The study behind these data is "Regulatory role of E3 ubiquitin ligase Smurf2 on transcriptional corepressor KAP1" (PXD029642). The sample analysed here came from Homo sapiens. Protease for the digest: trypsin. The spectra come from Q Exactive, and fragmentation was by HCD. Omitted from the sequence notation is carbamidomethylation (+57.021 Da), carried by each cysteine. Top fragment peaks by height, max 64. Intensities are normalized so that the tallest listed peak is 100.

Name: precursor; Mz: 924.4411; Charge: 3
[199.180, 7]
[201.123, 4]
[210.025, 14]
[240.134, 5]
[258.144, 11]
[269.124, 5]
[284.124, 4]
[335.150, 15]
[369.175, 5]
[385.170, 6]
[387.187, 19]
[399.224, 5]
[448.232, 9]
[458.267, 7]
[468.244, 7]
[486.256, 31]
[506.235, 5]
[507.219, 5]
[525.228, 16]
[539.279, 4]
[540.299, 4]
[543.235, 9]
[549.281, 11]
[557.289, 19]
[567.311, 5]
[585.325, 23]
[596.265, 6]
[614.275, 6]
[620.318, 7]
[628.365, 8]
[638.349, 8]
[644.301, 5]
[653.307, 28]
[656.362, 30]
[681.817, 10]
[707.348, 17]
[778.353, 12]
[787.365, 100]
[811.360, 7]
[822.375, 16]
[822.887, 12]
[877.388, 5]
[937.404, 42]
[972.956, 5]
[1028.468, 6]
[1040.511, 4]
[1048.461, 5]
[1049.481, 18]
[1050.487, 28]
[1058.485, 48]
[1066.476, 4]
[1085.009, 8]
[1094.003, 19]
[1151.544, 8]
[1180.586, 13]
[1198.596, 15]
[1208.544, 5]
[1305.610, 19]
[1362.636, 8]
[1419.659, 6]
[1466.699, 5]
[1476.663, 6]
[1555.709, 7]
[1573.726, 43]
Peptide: SGLEVVAPEGTSAPGGGPGTLDDSATICR
Assignment confidence: almost certain, 99%
Modifications: only the fixed ones; Intensity explained: 85%; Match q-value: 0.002; From protein: Transcription intermediary factor 1-beta (TRIM28, Q13263); Organism: Homo sapiens; Termini: one end was not made by the enzyme; Residues the ladder does not order: S1-L3, P8-T11, C28-R29
Peak assignments:
[199.180, 7] "unassigned"
[201.123, 4] "unassigned"
[210.025, 14] "unassigned"
[240.134, 5] "b3-H2O"
[258.144, 11] "b3"
[269.124, 5] "int(PGGG)"
[284.124, 4] "int(PEG)"
[335.150, 15] "y2"
[369.175, 5] "b4-H2O"
[385.170, 6] "int(PEGT)"
[387.187, 19] "b4"
[399.224, 5] "int(GLEV)"
[448.232, 9] "y3"
[458.267, 7] "unassigned"
[468.244, 7] "b5-H2O"
[486.256, 31] "b5"
[506.235, 5] "unassigned"
[507.219, 5] "unassigned"
[525.228, 16] "unassigned"
[539.279, 4] "unassigned"
[540.299, 4] "unassigned"
[543.235, 9] "unassigned"
[549.281, 11] "y4"
[557.289, 19] "unassigned"
[567.311, 5] "b6-H2O"
[585.325, 23] "b6"
[596.265, 6] "y11-NH3(2+)"
[614.275, 6] "unassigned"
[620.318, 7] "y5"
[628.365, 8] "a7"
[638.349, 8] "b7-H2O"
[644.301, 5] "y12-H2O(2+)"
[653.307, 28] "y12(2+)"
[656.362, 30] "b7"
[681.817, 10] "y13(2+)"
[707.348, 17] "y6"
[778.353, 12] "y16-H2O(2+)"
[787.365, 100] "y16(2+)"
[811.360, 7] "unassigned"
[822.375, 16] "y7"
[822.887, 12] "y17(2+)"
[877.388, 5] "unassigned"
[937.404, 42] "y8"
[972.956, 5] "unassigned"
[1028.468, 6] "unassigned"
[1040.511, 4] "b11"
[1048.461, 5] "unassigned"
[1049.481, 18] "y22-H2O(2+)"
[1050.487, 28] "y9"
[1058.485, 48] "y22(2+)"
[1066.476, 4] "unassigned"
[1085.009, 8] "y23-H2O(2+)"
[1094.003, 19] "y23(2+)"
[1151.544, 8] "y10"
[1180.586, 13] "b13-H2O"
[1198.596, 15] "b13"
[1208.544, 5] "y11"
[1305.610, 19] "y12"
[1362.636, 8] "y13"
[1419.659, 6] "y14"
[1466.699, 5] "b17"
[1476.663, 6] "y15"
[1555.709, 7] "y16-H2O"
[1573.726, 43] "y16"